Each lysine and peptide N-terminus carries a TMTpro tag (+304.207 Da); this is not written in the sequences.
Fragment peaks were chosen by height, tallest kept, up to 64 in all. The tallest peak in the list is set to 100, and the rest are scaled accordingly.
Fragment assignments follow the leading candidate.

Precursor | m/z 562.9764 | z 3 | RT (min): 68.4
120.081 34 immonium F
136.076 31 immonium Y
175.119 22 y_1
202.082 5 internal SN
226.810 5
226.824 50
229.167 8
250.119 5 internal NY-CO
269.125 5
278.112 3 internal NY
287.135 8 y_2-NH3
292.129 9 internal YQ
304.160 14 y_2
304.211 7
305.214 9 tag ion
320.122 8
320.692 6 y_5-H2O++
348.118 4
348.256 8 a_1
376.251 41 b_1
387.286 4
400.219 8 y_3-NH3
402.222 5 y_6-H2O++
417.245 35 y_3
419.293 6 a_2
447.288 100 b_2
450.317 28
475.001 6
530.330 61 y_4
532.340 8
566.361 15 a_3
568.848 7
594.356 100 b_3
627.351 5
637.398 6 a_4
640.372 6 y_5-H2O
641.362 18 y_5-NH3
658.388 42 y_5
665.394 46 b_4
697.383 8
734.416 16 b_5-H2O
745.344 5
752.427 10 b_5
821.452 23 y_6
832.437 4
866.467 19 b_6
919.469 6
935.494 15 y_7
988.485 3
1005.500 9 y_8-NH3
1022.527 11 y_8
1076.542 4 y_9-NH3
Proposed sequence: AAFASNYQILER
Reliability: firm
PTMs: only the fixed ones | Calculated mass: 1685.9062 Da | Bond coverage: 11 of 11 | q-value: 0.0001 | Protein: Histidine kinase domain-containing protein (Bd3491, Q6MHP9) | Position in protein: 255-266 | Species: Bdellovibrio bacteriovorus | Precursor neutral mass: 1685.907 Da | Order not fixed by the main ion series: none

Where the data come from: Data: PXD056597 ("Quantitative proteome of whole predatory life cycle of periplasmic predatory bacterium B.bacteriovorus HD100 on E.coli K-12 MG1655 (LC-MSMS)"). Biological source: Bdellovibrio bacteriovorus HD100. Sample details: strain: HD100 and K-12 MG1655; material: cell pellet; genotype: wild type; medium: Ca/HEPES buffer. For digestion, trypsin was used. The peptides were measured on Orbitrap Fusion Lumos.